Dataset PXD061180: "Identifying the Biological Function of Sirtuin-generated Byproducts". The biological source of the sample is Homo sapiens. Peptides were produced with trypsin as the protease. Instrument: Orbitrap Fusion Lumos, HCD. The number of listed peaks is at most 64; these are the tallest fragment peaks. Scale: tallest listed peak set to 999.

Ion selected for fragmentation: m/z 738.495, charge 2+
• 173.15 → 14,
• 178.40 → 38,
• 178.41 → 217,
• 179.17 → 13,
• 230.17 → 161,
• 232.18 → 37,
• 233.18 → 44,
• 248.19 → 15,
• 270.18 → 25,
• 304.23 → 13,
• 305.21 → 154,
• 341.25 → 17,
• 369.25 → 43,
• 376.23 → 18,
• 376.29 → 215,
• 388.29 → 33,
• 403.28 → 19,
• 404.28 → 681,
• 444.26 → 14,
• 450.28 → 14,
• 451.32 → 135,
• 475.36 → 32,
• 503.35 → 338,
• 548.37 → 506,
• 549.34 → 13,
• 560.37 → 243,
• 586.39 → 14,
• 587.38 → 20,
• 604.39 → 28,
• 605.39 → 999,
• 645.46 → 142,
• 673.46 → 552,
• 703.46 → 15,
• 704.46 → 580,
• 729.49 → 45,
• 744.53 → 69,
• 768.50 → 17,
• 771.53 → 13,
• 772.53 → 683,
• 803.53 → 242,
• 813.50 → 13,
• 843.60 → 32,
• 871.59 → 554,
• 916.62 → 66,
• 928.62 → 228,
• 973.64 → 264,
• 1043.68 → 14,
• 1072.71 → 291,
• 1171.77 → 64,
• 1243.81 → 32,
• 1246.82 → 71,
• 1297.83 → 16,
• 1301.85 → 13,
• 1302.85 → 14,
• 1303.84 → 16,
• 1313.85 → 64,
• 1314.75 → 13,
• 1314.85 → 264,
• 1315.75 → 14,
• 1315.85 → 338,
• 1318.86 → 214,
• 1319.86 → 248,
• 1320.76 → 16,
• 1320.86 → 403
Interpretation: [+304.2071]-VVGLVVGPK[+304.2071] (confidence 99%)
Formula: C57[13C]14H124N12[15N]4O16
Calculated monoisotopic mass: 1474.9732 Da
Share of listed intensity explained: 73%
Bond coverage: 8 of 8
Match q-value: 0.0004
Observed mass: 1474.975 Da
Marked peaks:
internal VGL 270.18
whole tag 305.21
internal VGLV 369.25
a_1 376.29
b_1 404.28
y_1 451.32
a_2 475.36
b_2 503.35
y_2 548.37
b_3 560.37
y_3-H2O 587.38
y_3 605.39
a_4 645.46
b_4 673.46
y_4 704.46
parent-H2O++ 729.49
a_5 744.53
b_5 772.53
y_5 803.53
a_6 843.60
b_6 871.59
y_6 916.62
b_7 928.62
y_7 973.64
y_8 1072.71